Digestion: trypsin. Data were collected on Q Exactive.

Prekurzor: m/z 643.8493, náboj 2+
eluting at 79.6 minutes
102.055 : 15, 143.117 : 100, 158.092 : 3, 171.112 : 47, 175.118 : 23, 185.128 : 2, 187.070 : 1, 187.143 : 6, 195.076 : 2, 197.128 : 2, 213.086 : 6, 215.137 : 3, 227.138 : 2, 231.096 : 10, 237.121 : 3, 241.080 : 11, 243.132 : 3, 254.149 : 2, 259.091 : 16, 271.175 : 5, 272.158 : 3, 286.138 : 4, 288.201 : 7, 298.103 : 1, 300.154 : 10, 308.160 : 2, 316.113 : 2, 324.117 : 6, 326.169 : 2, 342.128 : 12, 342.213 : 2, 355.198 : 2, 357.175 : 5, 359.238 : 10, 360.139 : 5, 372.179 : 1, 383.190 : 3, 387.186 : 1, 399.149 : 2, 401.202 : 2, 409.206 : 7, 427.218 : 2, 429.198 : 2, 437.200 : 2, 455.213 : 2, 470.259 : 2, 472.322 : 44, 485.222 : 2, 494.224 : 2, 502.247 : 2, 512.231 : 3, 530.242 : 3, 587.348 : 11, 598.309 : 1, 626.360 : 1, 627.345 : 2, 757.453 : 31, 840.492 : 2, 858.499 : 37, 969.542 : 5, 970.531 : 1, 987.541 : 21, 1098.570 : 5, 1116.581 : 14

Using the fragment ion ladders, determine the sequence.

Given a precursor m/z of 643.8493 and a charge of 2+, the neutral mass equals 1285.684 Da.

y series, C-terminal end first, starting from the mass of water plus a proton (19.018):
y1 175.118: +156.100 = R
y2 288.201: +113.083 = L/I
y3 359.238: +71.037 = A
y4 472.322: +113.084 = L/I
y5 587.348: +115.026 = D
y7 757.453: +170.105 = a gap, perhaps A + V, or G + L/I
y8 858.499: +101.046 = T
y9 987.541: +129.042 = E
y10 1116.581: +129.040 = E
Between the last y ion and the whole peptide (MH+): 170.11 = a gap, perhaps A + V, or G + L/I

Beginning at a proton (1.007), read the b ions from the N-terminus:
b2 171.112: +170.105 = a gap, perhaps A + V, or G + L/I
b3 300.154: +129.042 = E
b4 429.198: +129.044 = E
b5 530.242: +101.044 = T

From these steps alone: <170.105>EET<170.105>DLALR. L = Leu or Ile.

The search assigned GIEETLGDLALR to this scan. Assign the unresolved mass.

GI accounts for the 170.105 gap (calc. 170.106).
LG accounts for the 170.105 gap (calc. 170.106).
Whole peptide: calculated 1285.688 Da, measured 1285.684.

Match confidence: firm
Fragment assignments:
* 102.06 = imm. E
* 143.12 = a2+
* 158.09 = y1-NH3+
* 171.11 = b2+
* 175.12 = y1+
* 185.13 = int LA
* 187.14 = int TL-CO
* 197.13 = int TL-H2O
* 213.09 = int ET-H2O
* 215.14 = int TL
* 231.10 = int ET
* 241.08 = int EE-H2O
* 243.13 = int IE
* 259.09 = int EE
* 271.18 = y2-NH3+
* 272.16 = a3+
* 286.14 = int LGD
* 288.20 = y2+
* 300.15 = b3+
* 342.13 = int EET-H2O
* 342.21 = y3-NH3+
* 357.18 = int GDLA
* 359.24 = y3+
* 360.14 = int EET
* 387.19 = int TLGD
* 401.20 = a4+
* 429.20 = b4+
* 472.32 = y4+
* 502.25 = a5+
* 512.23 = b5-H2O+
* 530.24 = b5+
* 587.35 = y5+
* 626.36 = y6-H2O+
* 627.35 = y6-NH3+
* 757.45 = y7+
* 840.49 = y8-H2O+
* 858.50 = y8+
* 987.54 = y9+
* 1098.57 = y10-H2O+
* 1116.58 = y10+